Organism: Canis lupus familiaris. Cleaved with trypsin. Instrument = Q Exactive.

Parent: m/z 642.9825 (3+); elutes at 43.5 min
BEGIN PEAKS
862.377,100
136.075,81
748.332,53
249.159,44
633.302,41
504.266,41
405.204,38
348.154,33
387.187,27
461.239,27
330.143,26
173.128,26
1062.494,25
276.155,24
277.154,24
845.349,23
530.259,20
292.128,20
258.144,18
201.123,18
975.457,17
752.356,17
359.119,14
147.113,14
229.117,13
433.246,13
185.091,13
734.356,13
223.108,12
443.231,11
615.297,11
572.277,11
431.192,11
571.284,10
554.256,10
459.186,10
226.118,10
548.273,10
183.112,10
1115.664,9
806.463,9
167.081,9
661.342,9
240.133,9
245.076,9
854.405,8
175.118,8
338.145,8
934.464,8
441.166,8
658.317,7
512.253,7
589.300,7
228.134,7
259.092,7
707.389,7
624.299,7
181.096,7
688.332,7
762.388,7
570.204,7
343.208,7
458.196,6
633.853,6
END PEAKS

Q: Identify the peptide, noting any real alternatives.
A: IYQPSYLSINN[+0.9840]EVEEK (confident)

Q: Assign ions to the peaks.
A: 136.075 Imm-Y, 147.113 y1, 167.081 PS-H2O internal, 173.128 LS-CO internal, 183.112 LS-H2O internal, 185.091 PS internal, 201.123 LS internal, 226.118 QP internal, 228.134 IN internal, 229.117 EV internal, 245.076 N[+0.9840]E internal, 249.159 a2, 258.144 y2-H2O, 259.092 EE internal, 276.155 y2, 277.154 b2, 292.128 YQ internal, 330.143 PSY-H2O internal, 348.154 PSY internal, 359.119 NN[+0.9840]E internal, 387.187 y3-H2O, 461.239 PSYL internal, 504.266 y4, 548.273 PSYLS internal, 571.284 b5-H2O, 572.277 b5-NH3, 589.300 b5, 615.297 y5-H2O, 633.302 y5, 734.356 b6-H2O, 748.332 y6, 752.356 b6, 845.349 y7-NH3, 862.377 y7, 934.464 b8-H2O, 975.457 y8, 1062.494 y9

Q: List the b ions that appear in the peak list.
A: b2, b5 and b6.

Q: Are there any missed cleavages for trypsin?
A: None were missed.

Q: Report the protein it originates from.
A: mitogen-activated protein kinase kinase kinase (MAP3K5, A0A8C0M897), residues 561 to 576.

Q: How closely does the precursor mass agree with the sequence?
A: We calculate m/z 642.9826, so the error is -0.1 ppm.